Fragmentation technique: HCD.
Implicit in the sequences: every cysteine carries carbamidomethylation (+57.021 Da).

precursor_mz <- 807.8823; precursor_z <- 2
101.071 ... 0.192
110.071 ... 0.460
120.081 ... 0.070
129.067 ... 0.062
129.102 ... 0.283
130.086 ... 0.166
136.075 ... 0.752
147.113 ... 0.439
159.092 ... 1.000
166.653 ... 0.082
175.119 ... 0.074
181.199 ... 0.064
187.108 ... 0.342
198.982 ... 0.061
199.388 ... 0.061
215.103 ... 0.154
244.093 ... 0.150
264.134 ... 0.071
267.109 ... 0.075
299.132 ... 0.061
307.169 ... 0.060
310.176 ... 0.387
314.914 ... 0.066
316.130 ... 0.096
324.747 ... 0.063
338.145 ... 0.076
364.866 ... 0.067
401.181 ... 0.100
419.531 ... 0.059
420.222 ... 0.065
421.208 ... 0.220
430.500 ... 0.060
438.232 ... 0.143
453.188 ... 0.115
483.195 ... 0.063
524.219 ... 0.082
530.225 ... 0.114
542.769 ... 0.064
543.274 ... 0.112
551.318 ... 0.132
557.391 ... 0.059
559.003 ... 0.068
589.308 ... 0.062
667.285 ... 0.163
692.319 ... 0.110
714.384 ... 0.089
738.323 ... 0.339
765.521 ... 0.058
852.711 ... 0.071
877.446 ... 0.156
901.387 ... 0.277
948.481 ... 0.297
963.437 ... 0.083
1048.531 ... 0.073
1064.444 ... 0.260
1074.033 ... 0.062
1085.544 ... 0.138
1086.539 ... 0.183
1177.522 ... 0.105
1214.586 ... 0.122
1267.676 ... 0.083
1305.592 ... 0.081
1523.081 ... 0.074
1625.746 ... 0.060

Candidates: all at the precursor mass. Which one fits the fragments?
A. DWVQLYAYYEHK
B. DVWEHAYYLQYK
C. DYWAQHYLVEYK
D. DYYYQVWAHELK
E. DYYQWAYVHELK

(B)

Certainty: firm
Assignments: 101.071 imm Q; 110.071 imm H; 129.102 y1-H2O; 130.086 y1-NH3; 136.075 imm Y; 147.113 y1; 159.092 imm W; 187.108 a2; 215.103 b2; 267.109 int. EH; 310.176 y2; 316.130 int. WE; 338.145 int. EHA; 401.181 b3; 420.222 y3-H2O; 421.208 y3-NH3; 438.232 y3; 453.188 int. WEH; 530.225 b4; 543.274 y8²⁺; 551.318 y4; 667.285 b5; 692.319 y10-NH3²⁺; 714.384 y5; 738.323 b6; 877.446 y6; 901.387 b7; 948.481 y7; 1064.444 b8; 1085.544 y8; 1086.539 y8 iso1; 1177.522 b9; 1214.586 y9; 1305.592 b10